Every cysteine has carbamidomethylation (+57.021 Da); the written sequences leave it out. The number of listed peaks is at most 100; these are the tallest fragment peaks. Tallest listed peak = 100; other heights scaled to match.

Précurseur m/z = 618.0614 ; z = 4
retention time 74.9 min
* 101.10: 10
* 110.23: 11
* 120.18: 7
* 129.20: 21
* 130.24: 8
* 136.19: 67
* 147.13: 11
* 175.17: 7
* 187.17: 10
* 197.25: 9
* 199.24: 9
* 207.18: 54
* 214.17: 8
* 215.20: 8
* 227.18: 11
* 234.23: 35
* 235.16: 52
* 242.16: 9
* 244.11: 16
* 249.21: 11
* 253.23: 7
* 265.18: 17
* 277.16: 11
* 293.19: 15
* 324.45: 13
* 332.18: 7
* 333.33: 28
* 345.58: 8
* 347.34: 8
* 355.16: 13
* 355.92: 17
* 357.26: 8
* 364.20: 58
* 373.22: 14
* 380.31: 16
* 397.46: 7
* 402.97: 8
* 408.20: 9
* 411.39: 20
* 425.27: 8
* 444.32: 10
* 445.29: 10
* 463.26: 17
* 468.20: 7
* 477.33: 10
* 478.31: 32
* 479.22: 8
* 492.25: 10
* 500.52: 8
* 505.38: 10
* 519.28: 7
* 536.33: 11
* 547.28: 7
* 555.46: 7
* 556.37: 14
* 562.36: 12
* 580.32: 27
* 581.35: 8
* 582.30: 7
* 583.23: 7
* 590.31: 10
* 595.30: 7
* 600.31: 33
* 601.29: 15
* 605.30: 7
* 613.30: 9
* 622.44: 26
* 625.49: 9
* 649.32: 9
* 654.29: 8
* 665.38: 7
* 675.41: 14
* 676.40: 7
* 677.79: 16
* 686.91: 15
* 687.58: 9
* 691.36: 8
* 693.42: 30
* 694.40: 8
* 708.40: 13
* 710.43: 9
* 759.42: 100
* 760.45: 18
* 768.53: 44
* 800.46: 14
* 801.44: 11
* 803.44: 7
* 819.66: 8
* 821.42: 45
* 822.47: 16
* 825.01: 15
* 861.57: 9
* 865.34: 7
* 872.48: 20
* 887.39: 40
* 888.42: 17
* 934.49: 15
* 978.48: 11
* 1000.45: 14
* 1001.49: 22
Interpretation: LLHDTLQIYEDQLSSLHNDSK
How sure: confident, 99%
Not ruled out: n/a
PTMs: none
Calculated mass: 2468.2183 Da
Precursor mass error: -0.7 ppm
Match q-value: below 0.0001
Residues whose order the peaks leave open: D4-T5, D11-Q12
Annotation:
* 147.13 = y1
* 234.23 = y2
* 175.17 = y3^2
* 463.26 = y4
* 600.31 = y5
* 357.26 = y6^2
* 800.46 = y7
* 887.39 = y8
* 1000.45 = y9
* 622.44 = y11^2
* 686.91 = y12^2
* 768.53 = y13^2
* 825.01 = y14^2
* 227.18 = b2
* 364.20 = b3
* 580.32 = b5
* 693.42 = b6
* 347.34 = b6^2
* 821.42 = b7
* 411.39 = b7^2
* 934.49 = b8
* 332.18 = y3-NH3
* 583.23 = y5-NH3
* 759.42 = y13-H2O^2
* 562.36 = b5-H2O
* 675.41 = b6-H2O
* 803.44 = b7-H2O
* 199.24 = a2
* 665.38 = a6
* 110.23 = H immonium
* 136.19 = Y immonium
* 581.35 = b5 isotope
* 601.29 = y5 isotope
* 676.40 = b6-H2O isotope
* 694.40 = b6 isotope
* 822.47 = b7 isotope
* 888.42 = y8 isotope

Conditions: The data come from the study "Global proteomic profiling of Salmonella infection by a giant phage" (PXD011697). The biological material was derived from Salmonella phage SPN3US. Conditions of this sample: material: cells; medium: M9CA medium with glucose. Cleavage enzyme: trypsin. For these measurements the instrument was Orbitrap Fusion Lumos. Expect fragment mass errors of up to 0.5 m/z.